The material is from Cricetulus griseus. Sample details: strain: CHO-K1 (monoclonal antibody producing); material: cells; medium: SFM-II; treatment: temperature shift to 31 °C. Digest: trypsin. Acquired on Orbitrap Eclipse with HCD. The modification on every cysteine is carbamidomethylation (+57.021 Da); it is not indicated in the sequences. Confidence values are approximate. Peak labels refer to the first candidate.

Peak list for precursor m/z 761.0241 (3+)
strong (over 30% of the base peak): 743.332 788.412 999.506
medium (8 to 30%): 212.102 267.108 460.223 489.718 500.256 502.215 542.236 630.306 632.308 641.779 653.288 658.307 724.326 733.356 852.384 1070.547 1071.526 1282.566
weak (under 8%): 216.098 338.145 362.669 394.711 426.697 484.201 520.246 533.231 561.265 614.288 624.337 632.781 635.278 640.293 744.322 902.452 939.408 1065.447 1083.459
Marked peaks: 788.412 [y8]; 394.711 [y8++]; 902.452 [y9 +N]; 999.506 [y10 +P]; 500.256 [y10++]; 1070.547 [y11 +A]; 267.108 [b2 +EH]; 338.145 [b3 +A]; 653.288 [b6 +SID]; 724.326 [b7 +A]; 362.669 [b7++]; 852.384 [b8 +Q]; 426.697 [b8++]; 939.408 [b9 +S]; 1083.459 [b11 +GS]; 542.236 [b11++]; 1282.566 [b13 +QA]; 641.779 [b13++]; 520.246 [b5-H2O]; 635.278 [b6-H2O]; 489.718 [b10-H2O++]; 1065.447 [b11-H2O]; 533.231 [b11-H2O++]; 632.781 [b13-H2O++]; 212.102 [internal PN]; 216.098 [internal QS]
Best match: EHASIDAQSGSQAPNPSTATSPK (prob. 99%)
Calculated mass: 2280.0618 Da
Precursor mass error: -5.0 ppm
Explained intensity: 72%
Cleavages seen: 11 of 22
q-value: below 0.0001